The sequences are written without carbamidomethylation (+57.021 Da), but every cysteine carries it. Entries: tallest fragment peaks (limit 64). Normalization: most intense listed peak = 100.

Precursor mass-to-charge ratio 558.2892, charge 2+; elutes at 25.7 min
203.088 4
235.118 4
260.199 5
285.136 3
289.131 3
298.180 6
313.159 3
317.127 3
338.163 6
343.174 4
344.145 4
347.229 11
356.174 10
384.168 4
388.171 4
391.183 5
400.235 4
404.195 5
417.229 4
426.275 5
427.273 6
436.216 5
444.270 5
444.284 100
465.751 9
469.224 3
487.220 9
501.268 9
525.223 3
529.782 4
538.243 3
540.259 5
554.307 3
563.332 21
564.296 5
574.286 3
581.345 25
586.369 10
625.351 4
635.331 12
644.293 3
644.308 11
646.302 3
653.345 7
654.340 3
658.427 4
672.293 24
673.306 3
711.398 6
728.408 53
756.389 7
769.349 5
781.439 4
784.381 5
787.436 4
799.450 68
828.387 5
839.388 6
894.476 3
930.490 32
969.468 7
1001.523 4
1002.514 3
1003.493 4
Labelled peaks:
260.199 → y(2) +IK
347.229 → y(3) +S
444.284 → y(4) +P
581.345 → y(5) +H
728.408 → y(6) +F
799.450 → y(7) +A
400.235 → y(7)++
930.490 → y(8) +M
465.751 → y(8)++
1001.523 → y(9) +A
501.268 → y(9)++
529.782 → y(10)++ +G
317.127 → b(4)
388.171 → b(5) +A
672.293 → b(7) +FH
769.349 → b(8) +P
969.468 → b(10) +SI
426.275 → y(4)-H2O
563.332 → y(5)-H2O
711.398 → y(6)-NH3
781.439 → y(7)-H2O
203.088 → AM internal
235.118 → HP internal
285.136 → FH internal
298.180 → PSI internal
356.174 → AFH internal
469.224 → FHPS internal
Peptide call: GGAMAFHPSIK (99%)
PTMs: none
Monoisotopic mass: 1114.5593 Da
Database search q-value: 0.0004

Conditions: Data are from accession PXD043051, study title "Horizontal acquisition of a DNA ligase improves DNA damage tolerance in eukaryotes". This sample is of Adineta vaga origin. Cleavage enzyme: trypsin. Run on timsTOF Pro.